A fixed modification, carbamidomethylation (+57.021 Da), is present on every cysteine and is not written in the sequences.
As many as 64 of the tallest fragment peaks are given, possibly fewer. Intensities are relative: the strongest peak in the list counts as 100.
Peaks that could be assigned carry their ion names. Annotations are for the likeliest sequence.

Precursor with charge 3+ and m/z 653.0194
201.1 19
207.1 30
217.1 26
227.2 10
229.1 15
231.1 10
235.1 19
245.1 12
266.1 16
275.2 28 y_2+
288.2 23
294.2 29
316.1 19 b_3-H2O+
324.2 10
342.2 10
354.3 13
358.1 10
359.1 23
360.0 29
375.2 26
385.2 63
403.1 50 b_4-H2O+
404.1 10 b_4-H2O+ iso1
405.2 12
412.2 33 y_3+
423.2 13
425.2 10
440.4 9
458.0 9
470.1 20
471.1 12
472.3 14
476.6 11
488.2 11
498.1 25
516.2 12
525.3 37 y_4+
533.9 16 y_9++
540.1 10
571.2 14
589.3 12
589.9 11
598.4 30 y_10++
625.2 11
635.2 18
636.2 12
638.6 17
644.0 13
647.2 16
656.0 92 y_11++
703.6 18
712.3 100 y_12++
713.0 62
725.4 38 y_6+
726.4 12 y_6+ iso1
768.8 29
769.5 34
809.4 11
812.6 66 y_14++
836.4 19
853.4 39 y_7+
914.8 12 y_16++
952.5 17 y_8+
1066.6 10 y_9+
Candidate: EGFSLLDENVQSILHKK (prob. 99%)
Calculated mass: 1956.0316 Da
Error: +2.4 ppm
Intensity explained: 41%
Backbone bonds with an ion: 12 of 16
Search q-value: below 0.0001
Protein's organism: Bacillus subtilis
Measured neutral mass: 1956.036 Da

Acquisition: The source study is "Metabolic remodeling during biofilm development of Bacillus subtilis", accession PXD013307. Organism(s): Bacillus subtilis subsp. subtilis NCIB 3610 = ATCC 6051 = DSM 10. Sample conditions: strain: NCIB 3610; material: pellicle biofilm cells; time: 32 h. Proteolytic enzyme: trypsin. Fragmentation method: HCD. Fragment masses are of low resolution, good to about 0.5 m/z.